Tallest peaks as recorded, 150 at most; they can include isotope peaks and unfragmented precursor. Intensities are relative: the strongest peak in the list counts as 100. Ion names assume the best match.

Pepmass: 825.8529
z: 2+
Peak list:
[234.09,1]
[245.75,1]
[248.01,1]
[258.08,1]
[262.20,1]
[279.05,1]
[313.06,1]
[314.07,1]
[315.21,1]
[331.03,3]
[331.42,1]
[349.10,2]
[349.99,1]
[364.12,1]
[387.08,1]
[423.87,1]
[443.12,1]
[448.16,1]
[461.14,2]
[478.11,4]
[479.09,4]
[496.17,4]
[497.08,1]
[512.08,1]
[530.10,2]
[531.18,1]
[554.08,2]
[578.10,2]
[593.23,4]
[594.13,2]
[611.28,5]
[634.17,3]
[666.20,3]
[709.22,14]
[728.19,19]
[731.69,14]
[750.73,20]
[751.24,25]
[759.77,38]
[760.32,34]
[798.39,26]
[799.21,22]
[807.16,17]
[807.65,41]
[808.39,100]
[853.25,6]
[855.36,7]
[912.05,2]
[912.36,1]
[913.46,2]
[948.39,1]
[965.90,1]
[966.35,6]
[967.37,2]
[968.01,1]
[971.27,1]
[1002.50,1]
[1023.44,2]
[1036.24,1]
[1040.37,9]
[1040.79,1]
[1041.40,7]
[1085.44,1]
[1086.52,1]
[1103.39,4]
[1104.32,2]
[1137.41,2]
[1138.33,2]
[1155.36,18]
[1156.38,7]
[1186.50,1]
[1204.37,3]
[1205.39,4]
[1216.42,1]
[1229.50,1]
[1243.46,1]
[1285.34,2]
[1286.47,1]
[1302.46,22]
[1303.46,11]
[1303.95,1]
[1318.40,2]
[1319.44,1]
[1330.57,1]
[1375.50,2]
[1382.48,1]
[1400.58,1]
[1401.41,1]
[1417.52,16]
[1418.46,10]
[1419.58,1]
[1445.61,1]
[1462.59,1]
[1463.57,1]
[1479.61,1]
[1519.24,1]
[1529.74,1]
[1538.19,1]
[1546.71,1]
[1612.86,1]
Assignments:
349.10  y3 +DTN
496.17  y4 +F
611.28  y5 +D
853.25  y8 +GGQ
966.35  y9 +L
1103.39  y10 +H
1204.37  y11 +T
1318.40  y12 +N
1375.50  y13 +G
731.69  y14(2+) +S
798.39  b8
855.36  b9 +G
1040.37  b11 +GQ
1155.36  b12 +D
1302.46  b13 +F
1417.52  b14 +D
709.22  b14(2+)
759.77  b15(2+) +T
331.03  y3-H2O
478.11  y4-H2O
593.23  y5-H2O
750.73  b15-H2O(2+)
497.08  y4 13C
967.37  y9 13C
1104.32  y10 13C
1156.38  b12 13C
1303.46  b13 13C
1319.44  y12 13C
1418.46  b14 13C
Rank 1: STSGNTHLGGQDFDTN, probability 99%
Chemical formula: C66H99N21O29
Calculated monoisotopic mass: 1649.6918 Da
Intensity explained: 44%
Backbone bonds with an ion: 13 of 15
Observed mass: 1649.691 Da
Specificity: one end was not made by the enzyme

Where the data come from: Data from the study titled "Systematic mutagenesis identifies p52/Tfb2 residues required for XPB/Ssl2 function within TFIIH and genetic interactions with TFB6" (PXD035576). Derived from Saccharomyces cerevisiae. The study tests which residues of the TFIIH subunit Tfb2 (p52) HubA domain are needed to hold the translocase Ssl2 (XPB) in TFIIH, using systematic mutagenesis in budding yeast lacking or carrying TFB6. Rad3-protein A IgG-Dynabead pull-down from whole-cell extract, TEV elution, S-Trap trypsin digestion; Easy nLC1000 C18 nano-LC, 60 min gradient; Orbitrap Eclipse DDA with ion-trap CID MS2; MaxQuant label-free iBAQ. Recorded for this sample: material: Rad3-protein A immunoprecipitate (TFIIH) from whole-cell extract; medium: CSM minus leucine; extract: IgG pull-down, TEV elution, trypsin digest. Digest: trypsin. What were the spectra measured on? Orbitrap Eclipse. MS2 resolution: low (0.5 m/z tolerance).